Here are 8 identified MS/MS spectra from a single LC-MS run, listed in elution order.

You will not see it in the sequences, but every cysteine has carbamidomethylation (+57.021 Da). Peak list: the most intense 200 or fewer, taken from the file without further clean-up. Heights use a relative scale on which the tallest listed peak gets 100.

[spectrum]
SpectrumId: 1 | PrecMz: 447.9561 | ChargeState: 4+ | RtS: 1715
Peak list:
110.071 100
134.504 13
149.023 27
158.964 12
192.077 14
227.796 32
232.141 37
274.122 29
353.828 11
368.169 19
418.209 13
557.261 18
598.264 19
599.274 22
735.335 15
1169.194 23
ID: AHDNHTGLAHHNHDGR (90%)
Bonds covered: 4 of 15 | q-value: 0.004 | Measured neutral mass: 1787.795 Da | Order not fixed by the main ion series: A1-T6, G7-H10, N12-D14, G15-R16
Marked peaks: 110.071 [imm. H], 232.141 [y2+], 368.169 [y6++], 557.261 [y10++], 598.264 [y5+], 599.274 [y11-NH3++], 735.335 [y6+]

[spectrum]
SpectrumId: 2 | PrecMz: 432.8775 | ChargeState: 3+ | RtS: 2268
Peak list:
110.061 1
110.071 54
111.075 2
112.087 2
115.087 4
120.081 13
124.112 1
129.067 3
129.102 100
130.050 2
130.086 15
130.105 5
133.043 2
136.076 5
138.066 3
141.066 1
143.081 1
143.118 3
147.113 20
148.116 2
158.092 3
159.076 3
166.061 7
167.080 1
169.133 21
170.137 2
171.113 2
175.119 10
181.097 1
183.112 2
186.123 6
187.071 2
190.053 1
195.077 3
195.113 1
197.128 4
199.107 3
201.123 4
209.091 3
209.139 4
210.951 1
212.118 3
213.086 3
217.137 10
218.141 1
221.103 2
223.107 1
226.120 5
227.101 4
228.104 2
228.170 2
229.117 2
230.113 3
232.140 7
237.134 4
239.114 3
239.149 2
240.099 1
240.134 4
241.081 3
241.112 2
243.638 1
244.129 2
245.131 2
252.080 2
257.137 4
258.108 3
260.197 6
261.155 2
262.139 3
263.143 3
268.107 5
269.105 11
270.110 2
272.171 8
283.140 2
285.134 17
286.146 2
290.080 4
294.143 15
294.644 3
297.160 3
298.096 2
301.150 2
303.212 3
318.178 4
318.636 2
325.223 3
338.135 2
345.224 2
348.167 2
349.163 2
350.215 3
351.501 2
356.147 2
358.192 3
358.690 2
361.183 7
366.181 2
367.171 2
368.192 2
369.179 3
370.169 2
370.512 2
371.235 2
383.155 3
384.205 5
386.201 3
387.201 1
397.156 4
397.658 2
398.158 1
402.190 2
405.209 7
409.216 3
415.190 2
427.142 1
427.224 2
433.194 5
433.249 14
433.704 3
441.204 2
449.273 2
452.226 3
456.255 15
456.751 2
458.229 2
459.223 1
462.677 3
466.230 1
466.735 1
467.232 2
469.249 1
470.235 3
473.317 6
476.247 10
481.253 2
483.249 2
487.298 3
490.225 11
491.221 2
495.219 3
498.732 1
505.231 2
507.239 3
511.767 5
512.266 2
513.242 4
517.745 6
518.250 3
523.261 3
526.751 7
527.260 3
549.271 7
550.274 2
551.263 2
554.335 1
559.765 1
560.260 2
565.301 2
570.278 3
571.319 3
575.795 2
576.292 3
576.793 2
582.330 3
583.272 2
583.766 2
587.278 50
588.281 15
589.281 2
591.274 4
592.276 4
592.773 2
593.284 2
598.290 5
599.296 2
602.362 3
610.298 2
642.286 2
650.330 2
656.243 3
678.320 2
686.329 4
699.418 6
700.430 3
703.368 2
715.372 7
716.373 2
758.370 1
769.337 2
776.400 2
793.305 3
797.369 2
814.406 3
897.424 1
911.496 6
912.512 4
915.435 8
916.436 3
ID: IMHTQHCEIK (99%)
Bonds covered: 7 of 9 | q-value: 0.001 | Measured neutral mass: 1295.611 Da | Order not fixed by the main ion series: T4-Q5, C7-E8
Marked peaks: 110.071 [imm. H], 111.075 [imm. H M+1], 129.102 [y1-H2O+], 130.086 [y1-NH3+], 130.105 [y1-H2O+ M+1], 133.043 [imm. C(cam)], 147.113 [y1+], 148.116 [y1+ M+1], 217.137 [a2+], 218.141 [a2+ M+1], 260.197 [y2+], 349.163 [internal HTQ-H2O], 351.501 [y8+++], 367.171 [internal HTQ], 427.142 [internal HCE], 517.745 [y8-H2O++], 518.250 [y8-H2O++ M+1], 526.751 [y8++], 549.271 [y4+], 550.274 [y4+ M+1], 592.276 [y9++], 592.773 [y9++ M+1], 686.329 [y5+], 897.424 [y7-H2O+], 915.435 [y7+], 916.436 [y7+ M+1]
Probable co-eluting peptide: FHVEEEGKGKDASGNK, charge 4, m/z 433.71; its peaks: 261.155 [y2+], 285.134 [b2+], 318.178 [y3+], 384.205 [b3+], 405.209 [y4+], 476.247 [y5+], 513.242 [b4+], 591.274 [y6+], 642.286 [b5+]

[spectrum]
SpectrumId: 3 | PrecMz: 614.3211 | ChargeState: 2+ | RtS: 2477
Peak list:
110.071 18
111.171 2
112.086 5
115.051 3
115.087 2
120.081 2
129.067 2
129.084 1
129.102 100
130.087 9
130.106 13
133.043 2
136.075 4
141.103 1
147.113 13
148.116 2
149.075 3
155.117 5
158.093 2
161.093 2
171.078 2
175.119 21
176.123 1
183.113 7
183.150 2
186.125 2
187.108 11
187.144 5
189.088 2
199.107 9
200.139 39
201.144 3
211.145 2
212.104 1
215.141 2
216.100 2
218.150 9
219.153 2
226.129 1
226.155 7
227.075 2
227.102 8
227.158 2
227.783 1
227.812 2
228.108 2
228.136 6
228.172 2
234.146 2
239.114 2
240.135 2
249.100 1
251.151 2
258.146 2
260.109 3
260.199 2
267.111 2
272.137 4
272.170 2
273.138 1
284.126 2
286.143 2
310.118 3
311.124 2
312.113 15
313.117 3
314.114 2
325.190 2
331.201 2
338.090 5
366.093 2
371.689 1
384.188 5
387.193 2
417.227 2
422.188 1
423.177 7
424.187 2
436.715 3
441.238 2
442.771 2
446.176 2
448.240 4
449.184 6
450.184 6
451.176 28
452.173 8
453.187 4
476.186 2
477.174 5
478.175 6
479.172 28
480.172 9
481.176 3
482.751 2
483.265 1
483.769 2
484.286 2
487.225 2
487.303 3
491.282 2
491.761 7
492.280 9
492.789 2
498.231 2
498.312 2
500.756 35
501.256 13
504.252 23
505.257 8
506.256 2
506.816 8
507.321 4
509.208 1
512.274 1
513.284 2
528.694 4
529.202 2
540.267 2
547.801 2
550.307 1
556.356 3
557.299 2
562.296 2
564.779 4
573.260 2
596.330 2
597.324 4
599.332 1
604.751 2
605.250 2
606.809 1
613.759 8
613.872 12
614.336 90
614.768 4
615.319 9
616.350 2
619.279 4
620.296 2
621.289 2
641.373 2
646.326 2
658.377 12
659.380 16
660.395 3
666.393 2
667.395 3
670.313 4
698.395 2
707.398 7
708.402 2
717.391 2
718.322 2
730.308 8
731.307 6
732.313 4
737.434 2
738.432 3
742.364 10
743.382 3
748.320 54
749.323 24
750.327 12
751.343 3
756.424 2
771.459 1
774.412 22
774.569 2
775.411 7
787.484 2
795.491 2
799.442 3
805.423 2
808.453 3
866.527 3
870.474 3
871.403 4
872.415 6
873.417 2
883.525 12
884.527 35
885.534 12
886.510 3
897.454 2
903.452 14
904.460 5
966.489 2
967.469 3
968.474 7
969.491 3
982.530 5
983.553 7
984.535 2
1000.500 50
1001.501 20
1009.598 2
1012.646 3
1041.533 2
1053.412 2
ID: NLPEGTERPSK (99%)
Bonds covered: 10 of 10 | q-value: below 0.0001 | Measured neutral mass: 1226.628 Da | Order not fixed by the main ion series: none
Marked peaks: 112.086 [imm. R-NH3], 129.102 [y1-H2O+], 130.087 [y1-NH3+], 130.106 [y1-H2O+ M+1], 147.113 [y1+], 148.116 [y1+ M+1], 200.139 [a2+], 201.144 [a2+ M+1], 228.136 [b2+], 234.146 [y2+], 284.126 [internal PEG], 325.190 [b3+], 331.201 [y3+], 487.303 [y4+], 491.761 [y9-H2O++], 500.756 [y9++], 501.256 [y9++ M+1], 557.299 [y10++], 616.350 [y5+], 670.313 [internal PEGTER], 717.391 [y6+], 774.412 [y7+], 775.411 [y7+ M+1], 897.454 [b8+], 903.452 [y8+], 904.460 [y8+ M+1], 1000.500 [y9+], 1001.501 [y9+ M+1]

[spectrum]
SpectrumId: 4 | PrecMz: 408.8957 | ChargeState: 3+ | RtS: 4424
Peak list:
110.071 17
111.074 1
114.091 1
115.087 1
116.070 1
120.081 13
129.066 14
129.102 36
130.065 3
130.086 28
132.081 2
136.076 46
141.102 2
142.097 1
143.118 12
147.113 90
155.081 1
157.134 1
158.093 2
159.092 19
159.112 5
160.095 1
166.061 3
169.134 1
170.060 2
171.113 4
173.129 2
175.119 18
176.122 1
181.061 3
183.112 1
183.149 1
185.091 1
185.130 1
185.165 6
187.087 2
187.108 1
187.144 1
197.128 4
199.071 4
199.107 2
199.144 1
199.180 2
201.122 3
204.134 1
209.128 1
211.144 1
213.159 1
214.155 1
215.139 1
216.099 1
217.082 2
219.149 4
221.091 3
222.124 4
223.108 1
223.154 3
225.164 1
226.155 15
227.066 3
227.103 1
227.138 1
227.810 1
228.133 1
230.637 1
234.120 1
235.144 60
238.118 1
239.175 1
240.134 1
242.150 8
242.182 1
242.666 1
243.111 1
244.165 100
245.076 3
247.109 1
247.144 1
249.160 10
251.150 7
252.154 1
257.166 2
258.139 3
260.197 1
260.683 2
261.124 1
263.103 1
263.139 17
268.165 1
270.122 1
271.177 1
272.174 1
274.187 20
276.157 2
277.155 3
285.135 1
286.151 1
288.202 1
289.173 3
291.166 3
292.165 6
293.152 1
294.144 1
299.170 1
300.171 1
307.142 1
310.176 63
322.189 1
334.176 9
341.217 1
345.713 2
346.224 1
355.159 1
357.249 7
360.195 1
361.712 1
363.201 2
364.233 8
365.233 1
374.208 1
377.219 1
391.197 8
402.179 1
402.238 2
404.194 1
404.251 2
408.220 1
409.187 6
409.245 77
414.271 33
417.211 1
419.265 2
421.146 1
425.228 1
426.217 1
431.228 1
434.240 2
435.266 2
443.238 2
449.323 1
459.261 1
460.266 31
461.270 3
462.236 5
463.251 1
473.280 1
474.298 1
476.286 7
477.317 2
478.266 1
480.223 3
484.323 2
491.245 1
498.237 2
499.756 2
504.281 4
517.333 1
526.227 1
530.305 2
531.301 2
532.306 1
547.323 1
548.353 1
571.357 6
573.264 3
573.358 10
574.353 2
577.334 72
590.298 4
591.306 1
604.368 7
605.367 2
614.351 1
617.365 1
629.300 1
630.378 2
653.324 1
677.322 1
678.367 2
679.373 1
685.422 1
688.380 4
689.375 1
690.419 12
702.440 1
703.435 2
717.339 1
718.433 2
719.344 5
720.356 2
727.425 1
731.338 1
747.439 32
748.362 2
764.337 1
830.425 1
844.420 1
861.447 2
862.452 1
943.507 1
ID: LIHLASQWEK (99%)
Bonds covered: 8 of 9 | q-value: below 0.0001 | Measured neutral mass: 1223.665 Da | Order not fixed by the main ion series: none
Marked peaks: 110.071 [imm. H], 111.074 [imm. H M+1], 129.102 [y1-H2O+], 130.086 [y1-NH3+], 147.113 [y1+], 159.092 [imm. W], 160.095 [imm. W M+1], 199.180 [a2+], 223.108 [y3-NH3++], 276.157 [y2+], 346.224 [b3-H2O+], 364.233 [b3+], 365.233 [b3+ M+1], 431.228 [y7++], 449.323 [a4+], 462.236 [y3+], 477.317 [b4+], 491.245 [y8-NH3++], 499.756 [y8++], 548.353 [b5+], 573.264 [y4-NH3+], 590.298 [y4+], 591.306 [y4+ M+1], 677.322 [y5+], 731.338 [y6-NH3+], 748.362 [y6+], 844.420 [y7-NH3+], 861.447 [y7+], 862.452 [y7+ M+1]
Probable co-eluting peptide: LVSLIGSK, charge 2, m/z 408.76; its peaks: 213.159 [b2+], 291.166 [y3+], 404.251 [y4+], 517.333 [y5+], 604.368 [y6+], 703.435 [y7+]

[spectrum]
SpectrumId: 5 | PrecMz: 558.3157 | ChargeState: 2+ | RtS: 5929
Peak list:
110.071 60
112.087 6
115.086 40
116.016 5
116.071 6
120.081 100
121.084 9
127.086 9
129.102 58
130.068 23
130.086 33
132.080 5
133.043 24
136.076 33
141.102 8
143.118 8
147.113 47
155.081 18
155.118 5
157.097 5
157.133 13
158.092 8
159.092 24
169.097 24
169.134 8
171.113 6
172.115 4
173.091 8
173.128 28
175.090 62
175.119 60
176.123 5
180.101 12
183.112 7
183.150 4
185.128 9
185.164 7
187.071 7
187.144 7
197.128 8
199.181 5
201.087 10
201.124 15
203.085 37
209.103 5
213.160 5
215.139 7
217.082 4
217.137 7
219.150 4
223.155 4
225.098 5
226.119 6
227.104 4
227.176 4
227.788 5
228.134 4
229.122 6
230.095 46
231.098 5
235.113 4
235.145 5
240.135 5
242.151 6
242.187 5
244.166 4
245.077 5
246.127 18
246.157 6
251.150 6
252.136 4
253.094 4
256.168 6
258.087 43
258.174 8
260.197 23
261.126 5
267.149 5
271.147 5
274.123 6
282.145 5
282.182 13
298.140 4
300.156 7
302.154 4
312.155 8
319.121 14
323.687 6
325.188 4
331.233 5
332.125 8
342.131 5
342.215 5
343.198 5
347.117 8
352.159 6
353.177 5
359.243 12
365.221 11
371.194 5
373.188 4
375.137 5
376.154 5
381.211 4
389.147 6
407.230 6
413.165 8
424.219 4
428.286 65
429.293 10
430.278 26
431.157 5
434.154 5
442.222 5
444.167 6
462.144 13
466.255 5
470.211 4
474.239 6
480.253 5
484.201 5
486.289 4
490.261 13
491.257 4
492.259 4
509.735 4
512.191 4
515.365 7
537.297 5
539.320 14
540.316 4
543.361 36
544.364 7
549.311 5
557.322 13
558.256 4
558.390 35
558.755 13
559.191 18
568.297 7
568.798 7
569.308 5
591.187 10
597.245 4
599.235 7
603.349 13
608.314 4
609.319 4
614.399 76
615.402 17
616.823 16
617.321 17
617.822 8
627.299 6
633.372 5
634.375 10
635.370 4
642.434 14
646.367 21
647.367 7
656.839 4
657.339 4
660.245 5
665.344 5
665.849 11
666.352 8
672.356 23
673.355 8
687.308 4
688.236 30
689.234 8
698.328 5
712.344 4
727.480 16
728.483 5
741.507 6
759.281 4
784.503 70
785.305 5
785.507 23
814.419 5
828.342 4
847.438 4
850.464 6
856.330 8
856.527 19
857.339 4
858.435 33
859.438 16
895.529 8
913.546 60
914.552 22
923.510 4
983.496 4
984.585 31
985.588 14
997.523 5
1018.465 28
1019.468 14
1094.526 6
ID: MAEGLALALAR (99%)
Bonds covered: 10 of 10 | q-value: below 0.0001 | Measured neutral mass: 1114.617 Da | Order not fixed by the main ion series: none
Marked peaks: 112.087 [imm. R-NH3], 158.092 [y1-NH3+], 175.090 [a2+], 175.119 [y1+], 176.123 [y1+ M+1], 203.085 [b2+], 242.151 [internal GLA], 246.157 [y2+], 256.168 [internal ALA], 282.145 [internal EGL-H2O], 300.156 [internal EGL], 332.125 [b3+], 342.215 [y3-NH3+], 359.243 [y3+], 371.194 [internal AEGL], 389.147 [b4+], 430.278 [y4+], 543.361 [y5+], 544.364 [y5+ M+1], 549.311 [parent-H2O++], 614.399 [y6+], 615.402 [y6+ M+1], 727.480 [y7+], 728.483 [y7+ M+1], 784.503 [y8+], 785.507 [y8+ M+1], 895.529 [y9-H2O+], 913.546 [y9+], 914.552 [y9+ M+1], 923.510 [b10-H2O+], 984.585 [y10+], 985.588 [y10+ M+1]

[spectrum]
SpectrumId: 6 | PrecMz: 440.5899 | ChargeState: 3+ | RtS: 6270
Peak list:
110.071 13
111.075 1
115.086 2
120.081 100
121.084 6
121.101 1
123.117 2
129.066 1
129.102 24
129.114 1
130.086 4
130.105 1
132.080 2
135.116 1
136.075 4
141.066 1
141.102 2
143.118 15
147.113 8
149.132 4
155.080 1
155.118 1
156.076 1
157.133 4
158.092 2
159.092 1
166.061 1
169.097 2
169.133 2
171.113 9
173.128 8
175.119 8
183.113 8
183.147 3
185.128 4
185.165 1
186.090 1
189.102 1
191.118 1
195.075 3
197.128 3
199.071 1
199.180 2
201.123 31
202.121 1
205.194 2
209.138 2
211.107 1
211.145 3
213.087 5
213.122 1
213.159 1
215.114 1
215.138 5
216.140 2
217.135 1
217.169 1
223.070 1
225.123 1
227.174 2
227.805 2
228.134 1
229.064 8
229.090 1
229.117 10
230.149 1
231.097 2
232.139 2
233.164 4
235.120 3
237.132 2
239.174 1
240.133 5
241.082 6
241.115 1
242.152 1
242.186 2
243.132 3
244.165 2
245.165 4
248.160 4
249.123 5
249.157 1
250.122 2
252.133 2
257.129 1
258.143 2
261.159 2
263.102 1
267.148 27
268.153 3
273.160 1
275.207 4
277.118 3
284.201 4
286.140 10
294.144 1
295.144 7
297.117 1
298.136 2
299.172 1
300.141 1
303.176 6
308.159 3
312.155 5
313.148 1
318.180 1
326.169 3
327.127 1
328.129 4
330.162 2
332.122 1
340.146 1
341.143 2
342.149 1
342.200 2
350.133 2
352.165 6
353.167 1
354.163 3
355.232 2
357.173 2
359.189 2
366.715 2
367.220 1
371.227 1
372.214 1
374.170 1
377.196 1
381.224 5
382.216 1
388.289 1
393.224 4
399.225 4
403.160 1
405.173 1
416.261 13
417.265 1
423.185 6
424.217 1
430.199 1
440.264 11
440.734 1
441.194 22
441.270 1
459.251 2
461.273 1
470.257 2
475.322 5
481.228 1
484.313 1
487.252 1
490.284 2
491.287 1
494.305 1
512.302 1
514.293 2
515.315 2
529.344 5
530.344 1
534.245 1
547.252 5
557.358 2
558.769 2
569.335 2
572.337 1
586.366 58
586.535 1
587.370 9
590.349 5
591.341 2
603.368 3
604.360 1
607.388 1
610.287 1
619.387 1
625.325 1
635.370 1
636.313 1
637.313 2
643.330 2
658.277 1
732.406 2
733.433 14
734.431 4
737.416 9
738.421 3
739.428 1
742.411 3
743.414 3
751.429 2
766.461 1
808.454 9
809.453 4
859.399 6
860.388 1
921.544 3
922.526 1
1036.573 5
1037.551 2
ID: IGLDLAFDSLKK (99%)
Bonds covered: 10 of 11 | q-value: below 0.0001 | Measured neutral mass: 1318.748 Da | Order not fixed by the main ion series: I1-G2
Marked peaks: 120.081 [imm. F], 121.084 [imm. F M+1], 129.102 [y1-H2O+], 130.086 [y1-NH3+], 130.105 [y1-H2O+ M+1], 143.118 [a2+], 147.113 [y1+], 171.113 [b2+], 275.207 [y2+], 284.201 [b3+], 286.140 [internal GLD], 332.122 [internal FDS-H2O], 342.200 [internal LDL], 350.133 [internal FDS], 371.227 [a4+], 388.289 [y3+], 399.225 [b4+], 461.273 [y8++], 475.322 [y4+], 484.313 [a5+], 512.302 [b5+], 572.337 [y5-H2O+], 590.349 [y5+], 737.416 [y6+], 738.421 [y6+ M+1], 739.428 [y6+ M+2], 808.454 [y7+], 809.453 [y7+ M+1], 921.544 [y8+], 1036.573 [y9+]

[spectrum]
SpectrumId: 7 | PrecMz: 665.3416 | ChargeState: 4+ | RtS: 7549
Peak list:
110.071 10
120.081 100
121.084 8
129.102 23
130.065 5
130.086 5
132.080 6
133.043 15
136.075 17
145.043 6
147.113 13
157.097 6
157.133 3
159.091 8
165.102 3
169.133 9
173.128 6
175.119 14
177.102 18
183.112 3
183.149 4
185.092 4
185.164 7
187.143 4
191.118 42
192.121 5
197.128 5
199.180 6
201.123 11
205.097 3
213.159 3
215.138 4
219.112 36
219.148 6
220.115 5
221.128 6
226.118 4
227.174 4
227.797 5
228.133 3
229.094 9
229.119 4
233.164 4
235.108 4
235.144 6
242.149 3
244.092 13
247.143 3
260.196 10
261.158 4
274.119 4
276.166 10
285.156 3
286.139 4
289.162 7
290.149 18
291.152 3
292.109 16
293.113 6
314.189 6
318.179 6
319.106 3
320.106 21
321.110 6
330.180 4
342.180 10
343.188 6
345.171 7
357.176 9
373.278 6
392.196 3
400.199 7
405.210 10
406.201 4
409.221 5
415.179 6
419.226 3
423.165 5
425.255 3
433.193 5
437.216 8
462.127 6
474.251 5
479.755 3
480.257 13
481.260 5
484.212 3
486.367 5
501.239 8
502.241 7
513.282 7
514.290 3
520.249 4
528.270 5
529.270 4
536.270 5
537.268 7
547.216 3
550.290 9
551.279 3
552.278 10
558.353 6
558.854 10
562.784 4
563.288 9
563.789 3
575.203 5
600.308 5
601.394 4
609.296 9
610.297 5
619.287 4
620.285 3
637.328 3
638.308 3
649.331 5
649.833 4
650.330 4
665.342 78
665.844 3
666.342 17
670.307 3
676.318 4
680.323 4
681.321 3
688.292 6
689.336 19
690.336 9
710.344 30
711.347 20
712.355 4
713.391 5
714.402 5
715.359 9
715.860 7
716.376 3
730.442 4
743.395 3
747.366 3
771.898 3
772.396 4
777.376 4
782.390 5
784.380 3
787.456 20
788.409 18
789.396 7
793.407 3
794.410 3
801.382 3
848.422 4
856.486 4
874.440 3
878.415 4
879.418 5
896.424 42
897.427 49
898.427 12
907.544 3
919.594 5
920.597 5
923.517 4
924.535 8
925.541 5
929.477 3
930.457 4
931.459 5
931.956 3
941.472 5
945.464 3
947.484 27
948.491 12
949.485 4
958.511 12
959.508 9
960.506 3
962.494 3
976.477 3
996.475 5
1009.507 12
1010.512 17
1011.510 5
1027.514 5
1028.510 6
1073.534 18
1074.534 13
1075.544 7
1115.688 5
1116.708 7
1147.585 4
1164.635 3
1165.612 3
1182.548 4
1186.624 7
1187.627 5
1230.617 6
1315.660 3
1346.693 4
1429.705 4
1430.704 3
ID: AFAFVTFADDKVAQSLCGEDLIIK (90%)
Bonds covered: 14 of 23 | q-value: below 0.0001 | Measured neutral mass: 2657.337 Da | Order not fixed by the main ion series: A1-F2, V5-T6, F7-V12, A13-Q14, S15-L16
Marked peaks: 120.081 [imm. F], 121.084 [imm. F M+1], 129.102 [y1-H2O+], 130.086 [y1-NH3+], 133.043 [imm. C(cam)], 147.113 [y1+], 187.143 [y3++], 191.118 [a2+], 192.121 [a2+ M+1], 219.112 [b2+], 220.115 [b2+ M+1], 260.196 [y2+], 290.149 [b3+], 291.152 [b3+ M+1], 318.179 [internal AFV], 373.278 [y3+], 409.221 [a4+], 415.179 [internal GEDL], 419.226 [internal AFVT], 437.216 [b4+], 462.127 [internal CGED], 474.251 [y8++], 486.367 [y4+], 601.394 [y5+], 637.328 [b6+], 665.342 [parent++++], 730.442 [y6+], 747.366 [b14-H2O++], 787.456 [y7+], 929.477 [y8-H2O+], 930.457 [y8-NH3+], 947.484 [y8+], 948.491 [y8+ M+1], 1147.585 [y10+], 1346.693 [y12+]

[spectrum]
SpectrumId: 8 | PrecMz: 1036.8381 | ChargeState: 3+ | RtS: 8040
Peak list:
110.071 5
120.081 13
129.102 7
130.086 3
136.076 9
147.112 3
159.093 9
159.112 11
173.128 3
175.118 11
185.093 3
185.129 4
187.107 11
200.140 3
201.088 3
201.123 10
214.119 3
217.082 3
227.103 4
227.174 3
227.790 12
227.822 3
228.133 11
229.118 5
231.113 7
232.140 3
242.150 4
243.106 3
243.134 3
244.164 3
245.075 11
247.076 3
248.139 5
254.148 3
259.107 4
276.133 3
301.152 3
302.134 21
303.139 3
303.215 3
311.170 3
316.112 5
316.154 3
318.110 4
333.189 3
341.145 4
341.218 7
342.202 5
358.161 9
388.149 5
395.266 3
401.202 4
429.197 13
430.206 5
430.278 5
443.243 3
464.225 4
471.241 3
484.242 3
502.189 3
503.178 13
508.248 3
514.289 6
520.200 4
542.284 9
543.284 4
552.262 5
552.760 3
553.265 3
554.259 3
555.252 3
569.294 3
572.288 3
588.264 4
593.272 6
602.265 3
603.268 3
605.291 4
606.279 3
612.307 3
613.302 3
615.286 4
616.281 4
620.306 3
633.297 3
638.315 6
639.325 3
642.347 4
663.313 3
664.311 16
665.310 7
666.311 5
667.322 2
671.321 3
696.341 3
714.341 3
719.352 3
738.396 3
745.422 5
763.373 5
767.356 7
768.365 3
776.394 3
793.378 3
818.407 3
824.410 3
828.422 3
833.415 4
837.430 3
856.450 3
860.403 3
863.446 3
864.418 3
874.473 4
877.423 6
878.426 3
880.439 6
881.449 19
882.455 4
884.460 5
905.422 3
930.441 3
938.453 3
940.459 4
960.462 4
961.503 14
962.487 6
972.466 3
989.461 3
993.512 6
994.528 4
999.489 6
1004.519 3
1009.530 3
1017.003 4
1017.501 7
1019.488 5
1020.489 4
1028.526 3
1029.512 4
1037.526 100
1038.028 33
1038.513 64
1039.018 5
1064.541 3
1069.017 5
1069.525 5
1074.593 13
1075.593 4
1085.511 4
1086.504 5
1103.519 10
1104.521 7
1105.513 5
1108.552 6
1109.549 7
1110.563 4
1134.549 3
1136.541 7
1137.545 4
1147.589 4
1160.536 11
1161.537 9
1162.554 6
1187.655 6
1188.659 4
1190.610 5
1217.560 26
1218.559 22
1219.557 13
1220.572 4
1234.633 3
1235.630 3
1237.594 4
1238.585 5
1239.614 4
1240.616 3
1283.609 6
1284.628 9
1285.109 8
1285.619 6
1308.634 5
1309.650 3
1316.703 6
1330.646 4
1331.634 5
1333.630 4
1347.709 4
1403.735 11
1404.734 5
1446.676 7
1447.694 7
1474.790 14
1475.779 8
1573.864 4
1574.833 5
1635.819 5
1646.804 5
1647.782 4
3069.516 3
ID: LAEDLPPNTLDELIDELGGPENVAEMTGR (99%)
Bonds covered: 16 of 28 | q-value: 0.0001 | Measured neutral mass: 3107.492 Da | Order not fixed by the main ion series: L1-A2, E3-D4, P6-E12, L13-E16, P20-E21
Marked peaks: 175.118 [y1+], 185.129 [b2+], 228.133 [internal LGG], 232.140 [y2+], 316.112 [internal AED], 333.189 [y3+], 341.145 [internal PEN], 342.202 [internal LID], 358.161 [internal EDL], 401.202 [a4+], 429.197 [b4+], 430.206 [y8-H2O++], 464.225 [y4+], 514.289 [a5+], 542.284 [b5+], 543.284 [b5+ M+1], 552.262 [y10++], 552.760 [y10++ M+1], 553.265 [y10++ M+2], 593.272 [y5+], 638.315 [internal PPNTLD], 664.311 [y6+], 665.310 [y6+ M+1], 666.311 [y6+ M+2], 763.373 [y7+], 833.415 [b8-NH3+], 860.403 [y8-NH3+], 877.423 [y8+], 878.426 [y8+ M+1], 1085.511 [y10-H2O+], 1103.519 [y10+], 1104.521 [y10+ M+1], 1160.536 [y11+], 1161.537 [y11+ M+1], 1217.560 [y12+], 1218.559 [y12+ M+1], 1219.557 [y12+ M+2], 1308.634 [b12+], 1330.646 [y13+]

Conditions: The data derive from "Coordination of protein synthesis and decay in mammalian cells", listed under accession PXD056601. The sample derives from Mus musculus. FASP digestion (TCEP reduction, iodoacetamide alkylation, trypsin/LysC), C18 StageTip desalting; nanoLC on 50 cm C18 column, 150 min gradient, Orbitrap Exploris 480, data-dependent HCD acquisition, label-free quantification. Digestion: trypsin. Instrument: Orbitrap Exploris 480; fragmentation: HCD.